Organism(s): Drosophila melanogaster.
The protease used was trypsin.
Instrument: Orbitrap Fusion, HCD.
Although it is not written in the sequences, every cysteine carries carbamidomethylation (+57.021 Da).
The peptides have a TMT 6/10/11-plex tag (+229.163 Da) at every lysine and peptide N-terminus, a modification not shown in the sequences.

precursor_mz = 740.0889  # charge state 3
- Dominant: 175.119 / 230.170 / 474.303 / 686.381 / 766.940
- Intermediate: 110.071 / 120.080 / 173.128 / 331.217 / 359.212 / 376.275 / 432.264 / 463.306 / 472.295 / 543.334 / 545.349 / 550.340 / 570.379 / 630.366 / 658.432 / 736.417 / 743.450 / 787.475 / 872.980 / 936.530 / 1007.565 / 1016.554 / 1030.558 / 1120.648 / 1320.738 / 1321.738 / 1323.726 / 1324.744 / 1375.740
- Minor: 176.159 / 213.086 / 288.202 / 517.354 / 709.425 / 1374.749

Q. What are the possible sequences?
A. TTILECLKDPDVSIR [99%]

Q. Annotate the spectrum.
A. 175.119 [y1+], 288.202 [y2+], 474.303 [y4+], 686.381 [y6+], 331.217 [b1+], 432.264 [b2+], 545.349 [b3+], 658.432 [b4+], 787.475 [b5+], 709.425 [b8++], 766.940 [b9++], 872.980 [b11++], 517.354 [a3+], 213.086 [int(DP)], 230.170 [cleaved tag]

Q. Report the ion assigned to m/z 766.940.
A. m/z 766.940 is due to b9++, that is, the first 9 residues (TTILECLKD), charge 2+.